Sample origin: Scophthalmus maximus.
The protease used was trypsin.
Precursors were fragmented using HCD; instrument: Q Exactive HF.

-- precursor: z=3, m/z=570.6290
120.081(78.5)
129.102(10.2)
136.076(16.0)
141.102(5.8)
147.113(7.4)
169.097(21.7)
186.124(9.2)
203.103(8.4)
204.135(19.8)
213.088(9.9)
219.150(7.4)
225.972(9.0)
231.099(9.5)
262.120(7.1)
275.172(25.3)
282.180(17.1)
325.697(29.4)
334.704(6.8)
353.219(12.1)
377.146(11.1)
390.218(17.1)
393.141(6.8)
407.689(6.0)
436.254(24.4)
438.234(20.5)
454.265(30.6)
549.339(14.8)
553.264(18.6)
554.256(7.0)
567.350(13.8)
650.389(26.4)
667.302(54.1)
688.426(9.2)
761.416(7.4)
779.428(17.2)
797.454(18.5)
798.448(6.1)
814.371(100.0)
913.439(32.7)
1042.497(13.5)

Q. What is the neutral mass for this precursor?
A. 1708.865 Da, which is the difference m/z − 1.00728 multiplied by 3.

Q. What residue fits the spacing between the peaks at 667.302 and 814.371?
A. Subtraction gives 147.069, which matches the residue mass of phenylalanine (F) (147.068).

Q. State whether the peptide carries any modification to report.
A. No.

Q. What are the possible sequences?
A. PAIATLTEVFNDYAGK
Conf.: 99%

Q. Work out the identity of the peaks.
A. {"814.371": "y7", "120.081": "F immonium", "667.302": "y6", "913.439": "y8", "454.265": "b5", "650.389": "b7-H2O", "275.172": "y3", "436.254": "b5-H2O", "169.097": "b2", "438.234": "y4", "204.135": "y2", "553.264": "y5", "779.428": "b8-H2O", "282.180": "b3", "136.076": "Y immonium", "549.339": "b6-H2O", "567.350": "b6", "1042.497": "y9", "353.219": "b4", "377.146": "int(FND)", "129.102": "y1-H2O", "213.088": "int(TE-H2O)", "231.099": "int(TE)", "186.124": "y2-H2O", "203.103": "int(TE-CO)", "147.113": "y1", "262.120": "int(FN)", "393.141": "int(NDY)", "407.689": "y7^2+", "141.102": "a2"}